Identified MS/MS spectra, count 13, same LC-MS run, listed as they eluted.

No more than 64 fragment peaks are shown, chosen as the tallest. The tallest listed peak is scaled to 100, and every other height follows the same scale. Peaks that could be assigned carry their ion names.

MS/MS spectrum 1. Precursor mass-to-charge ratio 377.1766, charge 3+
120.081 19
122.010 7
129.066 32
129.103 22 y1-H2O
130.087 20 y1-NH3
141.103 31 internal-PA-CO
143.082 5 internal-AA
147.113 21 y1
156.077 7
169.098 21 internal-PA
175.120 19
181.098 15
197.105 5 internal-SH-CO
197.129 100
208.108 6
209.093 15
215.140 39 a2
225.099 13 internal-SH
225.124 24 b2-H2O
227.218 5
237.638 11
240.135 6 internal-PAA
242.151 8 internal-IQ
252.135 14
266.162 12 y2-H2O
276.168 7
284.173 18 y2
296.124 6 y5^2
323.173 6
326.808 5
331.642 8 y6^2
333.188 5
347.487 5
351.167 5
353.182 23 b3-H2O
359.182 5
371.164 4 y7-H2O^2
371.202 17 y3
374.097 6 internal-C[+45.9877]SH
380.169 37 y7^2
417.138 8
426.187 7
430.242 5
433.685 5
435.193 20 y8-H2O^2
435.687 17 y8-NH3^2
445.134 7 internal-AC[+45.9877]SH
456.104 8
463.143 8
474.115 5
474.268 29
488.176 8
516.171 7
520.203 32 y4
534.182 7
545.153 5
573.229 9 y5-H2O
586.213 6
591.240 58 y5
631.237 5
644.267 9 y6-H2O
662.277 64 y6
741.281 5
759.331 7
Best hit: EIQPAAC[+45.9877]SHK
Certainty: probable
Neutral mass: 1128.508 Da

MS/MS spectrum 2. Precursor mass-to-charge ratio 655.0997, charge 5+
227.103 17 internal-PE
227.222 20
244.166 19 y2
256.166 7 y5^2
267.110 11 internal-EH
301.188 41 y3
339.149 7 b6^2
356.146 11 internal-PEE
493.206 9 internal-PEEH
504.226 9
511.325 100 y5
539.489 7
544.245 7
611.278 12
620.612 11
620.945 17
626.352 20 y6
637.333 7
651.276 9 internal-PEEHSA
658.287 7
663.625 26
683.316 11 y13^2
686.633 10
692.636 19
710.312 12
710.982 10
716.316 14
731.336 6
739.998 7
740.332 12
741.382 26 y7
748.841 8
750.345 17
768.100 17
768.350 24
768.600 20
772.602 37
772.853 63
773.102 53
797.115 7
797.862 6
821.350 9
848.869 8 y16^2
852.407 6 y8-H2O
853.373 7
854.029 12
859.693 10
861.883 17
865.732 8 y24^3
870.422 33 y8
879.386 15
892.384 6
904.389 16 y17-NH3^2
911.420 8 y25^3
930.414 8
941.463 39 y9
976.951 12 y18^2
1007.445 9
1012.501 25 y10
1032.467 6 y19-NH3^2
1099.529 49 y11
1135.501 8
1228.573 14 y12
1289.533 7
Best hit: SPPEEHSAVEQQKQDSEHESAAEDDPLGPK
Certainty: confident
Elemental formula: C135H207N39O56
Matched intensity: 47%
Neutral mass: 3270.462 Da

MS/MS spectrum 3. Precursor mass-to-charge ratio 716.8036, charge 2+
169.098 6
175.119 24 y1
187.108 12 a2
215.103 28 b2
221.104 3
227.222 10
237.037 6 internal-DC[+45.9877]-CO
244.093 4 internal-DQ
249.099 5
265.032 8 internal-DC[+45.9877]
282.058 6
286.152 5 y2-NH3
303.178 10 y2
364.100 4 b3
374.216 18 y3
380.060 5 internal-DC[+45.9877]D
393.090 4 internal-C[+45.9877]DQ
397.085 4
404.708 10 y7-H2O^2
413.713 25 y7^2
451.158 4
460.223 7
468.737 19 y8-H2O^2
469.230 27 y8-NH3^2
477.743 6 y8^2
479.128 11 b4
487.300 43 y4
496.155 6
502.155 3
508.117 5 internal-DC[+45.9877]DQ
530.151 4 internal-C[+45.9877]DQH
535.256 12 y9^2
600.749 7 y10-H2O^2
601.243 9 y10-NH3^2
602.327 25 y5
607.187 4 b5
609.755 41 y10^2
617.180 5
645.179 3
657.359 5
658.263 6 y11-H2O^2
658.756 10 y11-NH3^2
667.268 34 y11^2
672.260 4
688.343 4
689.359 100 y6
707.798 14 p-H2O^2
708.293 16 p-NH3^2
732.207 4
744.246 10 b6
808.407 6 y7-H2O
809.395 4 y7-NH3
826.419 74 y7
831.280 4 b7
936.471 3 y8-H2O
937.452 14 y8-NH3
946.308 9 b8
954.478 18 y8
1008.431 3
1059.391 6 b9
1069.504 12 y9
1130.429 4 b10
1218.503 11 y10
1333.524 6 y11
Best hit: VDC[+45.9877]DQHSDLAQR
Certainty: probable
Neutral mass: 1431.593 Da

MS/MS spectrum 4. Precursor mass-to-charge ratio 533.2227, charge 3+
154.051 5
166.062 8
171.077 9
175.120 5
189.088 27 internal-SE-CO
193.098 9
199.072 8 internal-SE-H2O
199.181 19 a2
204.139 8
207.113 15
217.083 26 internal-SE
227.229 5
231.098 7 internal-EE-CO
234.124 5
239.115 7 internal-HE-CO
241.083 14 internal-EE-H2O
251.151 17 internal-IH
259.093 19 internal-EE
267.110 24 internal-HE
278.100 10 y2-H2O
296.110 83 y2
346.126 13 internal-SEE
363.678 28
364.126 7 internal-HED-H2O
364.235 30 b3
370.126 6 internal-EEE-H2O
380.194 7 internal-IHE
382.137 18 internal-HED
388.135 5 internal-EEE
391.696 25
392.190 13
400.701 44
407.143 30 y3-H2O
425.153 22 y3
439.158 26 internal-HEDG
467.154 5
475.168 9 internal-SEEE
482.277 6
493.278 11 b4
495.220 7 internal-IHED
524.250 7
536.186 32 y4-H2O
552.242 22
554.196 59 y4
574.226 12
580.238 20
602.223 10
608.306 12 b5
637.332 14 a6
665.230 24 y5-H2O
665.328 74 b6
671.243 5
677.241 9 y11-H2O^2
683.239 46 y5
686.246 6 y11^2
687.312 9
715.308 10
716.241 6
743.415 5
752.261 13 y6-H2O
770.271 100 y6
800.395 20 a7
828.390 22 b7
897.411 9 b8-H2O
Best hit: IIHEDGYSEEEC[+45.9877]K
Certainty: probable
Neutral mass: 1596.646 Da

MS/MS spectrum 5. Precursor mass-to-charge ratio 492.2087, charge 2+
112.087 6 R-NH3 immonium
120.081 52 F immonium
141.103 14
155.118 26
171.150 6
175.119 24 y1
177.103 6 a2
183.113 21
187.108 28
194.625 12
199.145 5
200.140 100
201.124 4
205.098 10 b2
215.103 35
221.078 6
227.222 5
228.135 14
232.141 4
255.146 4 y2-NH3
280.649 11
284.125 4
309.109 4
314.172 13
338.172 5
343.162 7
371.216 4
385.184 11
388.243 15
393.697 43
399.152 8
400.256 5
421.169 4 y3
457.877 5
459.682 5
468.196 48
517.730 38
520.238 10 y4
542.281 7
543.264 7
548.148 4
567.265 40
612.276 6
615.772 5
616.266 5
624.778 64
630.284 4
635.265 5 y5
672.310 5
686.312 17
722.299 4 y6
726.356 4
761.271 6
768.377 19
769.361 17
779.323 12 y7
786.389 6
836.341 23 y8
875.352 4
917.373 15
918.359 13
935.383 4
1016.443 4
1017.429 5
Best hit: FGGSDVC[+45.9877]PR
Certainty: probable
Neutral mass: 982.403 Da

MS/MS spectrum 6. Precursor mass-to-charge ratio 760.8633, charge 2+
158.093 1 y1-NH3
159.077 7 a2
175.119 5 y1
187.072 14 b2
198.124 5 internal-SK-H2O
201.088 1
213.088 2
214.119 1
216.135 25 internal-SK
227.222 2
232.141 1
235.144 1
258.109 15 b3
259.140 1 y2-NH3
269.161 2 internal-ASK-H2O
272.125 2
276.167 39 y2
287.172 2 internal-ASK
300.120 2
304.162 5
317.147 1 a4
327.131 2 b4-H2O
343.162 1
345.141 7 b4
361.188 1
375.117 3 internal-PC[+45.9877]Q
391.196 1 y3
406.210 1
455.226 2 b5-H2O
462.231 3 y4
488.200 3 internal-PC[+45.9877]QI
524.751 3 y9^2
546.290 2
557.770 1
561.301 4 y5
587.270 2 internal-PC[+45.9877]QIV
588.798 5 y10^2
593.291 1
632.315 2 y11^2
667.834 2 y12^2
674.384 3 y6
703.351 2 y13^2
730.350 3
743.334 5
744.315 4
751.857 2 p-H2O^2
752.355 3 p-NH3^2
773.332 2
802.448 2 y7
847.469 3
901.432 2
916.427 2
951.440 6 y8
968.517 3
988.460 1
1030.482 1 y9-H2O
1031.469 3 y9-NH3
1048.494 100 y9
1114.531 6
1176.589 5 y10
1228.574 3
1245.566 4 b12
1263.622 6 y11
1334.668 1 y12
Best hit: DAASKPC[+45.9877]QIVADTR
Certainty: probable
Neutral mass: 1519.712 Da

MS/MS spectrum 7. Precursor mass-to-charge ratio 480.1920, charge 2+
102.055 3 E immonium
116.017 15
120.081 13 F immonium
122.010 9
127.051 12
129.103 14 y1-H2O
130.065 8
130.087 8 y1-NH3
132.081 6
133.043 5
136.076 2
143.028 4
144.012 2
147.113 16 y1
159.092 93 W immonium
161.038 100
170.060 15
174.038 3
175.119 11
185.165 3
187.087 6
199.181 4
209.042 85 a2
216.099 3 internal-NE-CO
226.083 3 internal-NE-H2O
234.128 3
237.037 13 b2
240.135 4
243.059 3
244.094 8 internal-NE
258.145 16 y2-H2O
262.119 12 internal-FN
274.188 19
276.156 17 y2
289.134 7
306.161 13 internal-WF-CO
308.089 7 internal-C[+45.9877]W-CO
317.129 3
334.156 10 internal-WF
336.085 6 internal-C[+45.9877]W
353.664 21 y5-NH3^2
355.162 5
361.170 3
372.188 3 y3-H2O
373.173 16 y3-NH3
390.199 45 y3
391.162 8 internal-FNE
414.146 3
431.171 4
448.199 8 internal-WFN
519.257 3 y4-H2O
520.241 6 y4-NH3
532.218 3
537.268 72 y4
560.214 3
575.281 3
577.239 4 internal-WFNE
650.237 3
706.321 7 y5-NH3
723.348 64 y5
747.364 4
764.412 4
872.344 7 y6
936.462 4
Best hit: SC[+45.9877]WFNEK
Certainty: probable
Neutral mass: 958.369 Da

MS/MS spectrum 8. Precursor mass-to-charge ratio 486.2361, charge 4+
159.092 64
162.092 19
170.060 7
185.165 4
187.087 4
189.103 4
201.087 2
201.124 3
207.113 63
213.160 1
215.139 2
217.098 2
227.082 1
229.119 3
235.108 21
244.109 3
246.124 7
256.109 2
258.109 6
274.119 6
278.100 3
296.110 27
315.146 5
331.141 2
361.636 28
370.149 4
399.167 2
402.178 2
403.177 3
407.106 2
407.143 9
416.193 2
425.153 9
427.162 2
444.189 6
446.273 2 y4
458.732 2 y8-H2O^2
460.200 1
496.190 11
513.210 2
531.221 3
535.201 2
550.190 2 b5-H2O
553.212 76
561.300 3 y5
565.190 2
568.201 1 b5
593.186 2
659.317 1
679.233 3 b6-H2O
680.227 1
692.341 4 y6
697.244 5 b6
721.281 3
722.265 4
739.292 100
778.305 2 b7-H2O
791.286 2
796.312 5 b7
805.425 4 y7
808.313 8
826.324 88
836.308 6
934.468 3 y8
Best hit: EEHGDEVLVELMDNGKK
Certainty: probable
Elemental formula: C81H132N22O31S
Matched intensity: 5%
Neutral mass: 1940.915 Da

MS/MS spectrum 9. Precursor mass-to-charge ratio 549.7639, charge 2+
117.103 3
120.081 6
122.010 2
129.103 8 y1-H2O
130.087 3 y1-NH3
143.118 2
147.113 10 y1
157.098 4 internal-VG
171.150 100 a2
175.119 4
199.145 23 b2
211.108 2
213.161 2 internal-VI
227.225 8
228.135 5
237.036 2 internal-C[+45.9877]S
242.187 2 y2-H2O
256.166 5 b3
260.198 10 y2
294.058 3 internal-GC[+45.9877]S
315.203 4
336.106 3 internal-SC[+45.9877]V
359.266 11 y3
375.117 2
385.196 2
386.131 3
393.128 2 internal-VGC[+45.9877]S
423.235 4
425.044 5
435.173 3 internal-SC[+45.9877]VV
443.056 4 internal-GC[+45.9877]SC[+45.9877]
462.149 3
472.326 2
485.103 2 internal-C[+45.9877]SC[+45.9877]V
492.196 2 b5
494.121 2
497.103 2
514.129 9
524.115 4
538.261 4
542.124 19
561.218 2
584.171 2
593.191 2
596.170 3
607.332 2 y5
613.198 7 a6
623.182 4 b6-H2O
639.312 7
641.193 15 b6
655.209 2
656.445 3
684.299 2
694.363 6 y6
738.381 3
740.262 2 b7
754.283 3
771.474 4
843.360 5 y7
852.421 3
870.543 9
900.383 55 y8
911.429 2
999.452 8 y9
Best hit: VVGC[+45.9877]SC[+45.9877]VVIK
Certainty: probable
Neutral mass: 1097.513 Da
Likely co-fragmented peptide: VQVDAILALR (2+, m/z 549.34): y1 = 175.119, b2 = 228.135, y4 = 472.326, y6 = 656.445, y7 = 771.474, y8 = 870.543

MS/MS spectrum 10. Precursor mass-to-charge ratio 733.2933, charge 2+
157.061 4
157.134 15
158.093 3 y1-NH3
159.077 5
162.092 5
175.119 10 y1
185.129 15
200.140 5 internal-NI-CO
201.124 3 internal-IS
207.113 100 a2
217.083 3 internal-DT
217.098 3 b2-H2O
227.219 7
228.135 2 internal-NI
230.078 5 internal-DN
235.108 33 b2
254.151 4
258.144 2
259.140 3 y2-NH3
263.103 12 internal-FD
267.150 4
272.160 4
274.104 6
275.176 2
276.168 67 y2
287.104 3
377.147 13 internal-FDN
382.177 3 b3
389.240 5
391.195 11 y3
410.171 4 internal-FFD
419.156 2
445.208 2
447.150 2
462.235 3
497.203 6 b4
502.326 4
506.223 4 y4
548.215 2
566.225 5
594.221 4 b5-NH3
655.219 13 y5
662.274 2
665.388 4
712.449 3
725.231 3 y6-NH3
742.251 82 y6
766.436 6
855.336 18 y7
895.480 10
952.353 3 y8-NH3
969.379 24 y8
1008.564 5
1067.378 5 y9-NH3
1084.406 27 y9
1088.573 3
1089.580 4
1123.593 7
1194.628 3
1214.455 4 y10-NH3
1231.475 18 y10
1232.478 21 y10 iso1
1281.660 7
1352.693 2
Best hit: SFFDNISC[+45.9877]DDTR
Certainty: probable
Neutral mass: 1464.572 Da
Likely co-fragmented peptide: LASADIETYLLEK (2+, m/z 733.39): b2 = 185.129, b3 = 272.160, y3 = 389.240, y4 = 502.326, y5 = 665.388, y6 = 766.436, y7 = 895.480, y8 = 1008.564, y9 = 1123.593, y10 = 1194.628, y11 = 1281.660, y12 = 1352.693

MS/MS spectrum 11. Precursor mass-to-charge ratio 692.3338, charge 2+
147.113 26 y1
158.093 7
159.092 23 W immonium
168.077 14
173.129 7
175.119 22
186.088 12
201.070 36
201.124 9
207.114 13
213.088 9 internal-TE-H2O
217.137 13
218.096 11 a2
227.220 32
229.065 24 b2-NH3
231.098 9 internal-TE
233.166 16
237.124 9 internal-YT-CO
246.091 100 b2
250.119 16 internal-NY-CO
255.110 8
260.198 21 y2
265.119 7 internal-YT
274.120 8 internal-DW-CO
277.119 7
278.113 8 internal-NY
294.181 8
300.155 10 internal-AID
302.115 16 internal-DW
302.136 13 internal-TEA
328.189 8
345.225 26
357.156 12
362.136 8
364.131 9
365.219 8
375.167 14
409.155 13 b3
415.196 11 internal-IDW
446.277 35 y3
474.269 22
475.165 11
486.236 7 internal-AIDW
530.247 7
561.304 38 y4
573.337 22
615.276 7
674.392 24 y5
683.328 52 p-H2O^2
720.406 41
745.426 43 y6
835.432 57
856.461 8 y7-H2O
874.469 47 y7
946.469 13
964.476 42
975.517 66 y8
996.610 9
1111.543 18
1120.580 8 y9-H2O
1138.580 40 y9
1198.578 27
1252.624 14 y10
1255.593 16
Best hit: MNYTEAIDWLK
Certainty: confident
Elemental formula: C63H94N14O19S
Matched intensity: 55%
Neutral mass: 1382.653 Da

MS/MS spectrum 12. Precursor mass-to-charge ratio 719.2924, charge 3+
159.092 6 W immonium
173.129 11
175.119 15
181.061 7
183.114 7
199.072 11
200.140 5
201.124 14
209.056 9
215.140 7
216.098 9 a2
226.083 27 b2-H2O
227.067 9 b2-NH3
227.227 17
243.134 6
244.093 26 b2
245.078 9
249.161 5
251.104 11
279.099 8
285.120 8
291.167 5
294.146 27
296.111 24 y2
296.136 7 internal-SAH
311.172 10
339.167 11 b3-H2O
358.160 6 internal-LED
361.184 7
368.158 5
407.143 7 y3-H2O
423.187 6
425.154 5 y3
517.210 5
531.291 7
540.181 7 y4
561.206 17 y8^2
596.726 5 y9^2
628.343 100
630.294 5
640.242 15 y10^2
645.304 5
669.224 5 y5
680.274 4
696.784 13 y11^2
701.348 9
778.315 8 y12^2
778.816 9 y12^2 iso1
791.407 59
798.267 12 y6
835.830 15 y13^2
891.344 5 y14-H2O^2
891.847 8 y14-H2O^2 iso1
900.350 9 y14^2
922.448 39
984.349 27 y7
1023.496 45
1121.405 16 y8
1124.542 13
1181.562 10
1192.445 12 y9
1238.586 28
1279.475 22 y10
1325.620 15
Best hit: ENLEDYLSAHWEEDEC[+45.9877]K
Certainty: probable
Neutral mass: 2154.855 Da

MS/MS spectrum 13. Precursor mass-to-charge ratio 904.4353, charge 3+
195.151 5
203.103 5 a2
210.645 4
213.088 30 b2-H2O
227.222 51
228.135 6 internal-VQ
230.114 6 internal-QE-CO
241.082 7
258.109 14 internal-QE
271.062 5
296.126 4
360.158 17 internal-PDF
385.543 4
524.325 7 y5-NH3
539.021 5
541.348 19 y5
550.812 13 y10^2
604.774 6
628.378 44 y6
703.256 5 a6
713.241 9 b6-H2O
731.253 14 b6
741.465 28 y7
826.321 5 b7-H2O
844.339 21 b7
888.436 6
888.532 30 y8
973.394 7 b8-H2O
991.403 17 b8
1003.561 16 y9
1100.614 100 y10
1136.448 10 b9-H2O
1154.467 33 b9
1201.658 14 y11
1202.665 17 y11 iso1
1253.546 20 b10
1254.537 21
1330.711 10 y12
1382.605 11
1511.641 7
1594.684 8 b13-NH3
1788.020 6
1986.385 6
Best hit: ETC[+45.9877]VDHIFYVQETPDFISPVGLR
Certainty: probable
Neutral mass: 2710.284 Da

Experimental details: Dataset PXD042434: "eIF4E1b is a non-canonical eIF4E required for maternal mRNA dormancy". The specimen is from Danio rerio. The study asks how the germline-specific cap-binding protein eIF4E1b stores and represses maternal mRNAs in zebrafish. Interaction partners were identified by anti-GFP immunoprecipitation with mass spectrometry from oocytes and embryos expressing GFP-tagged eIF4E1b or eIF4E1c, with wild-type lysates as bead controls. TMT proteomics of embryo stages and proteomics of mutant gonads were also performed. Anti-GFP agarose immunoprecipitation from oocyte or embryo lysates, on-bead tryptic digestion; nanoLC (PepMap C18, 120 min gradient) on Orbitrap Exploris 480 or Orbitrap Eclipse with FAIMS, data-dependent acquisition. Protein digestion was performed with trypsin. Frag. method: HCD.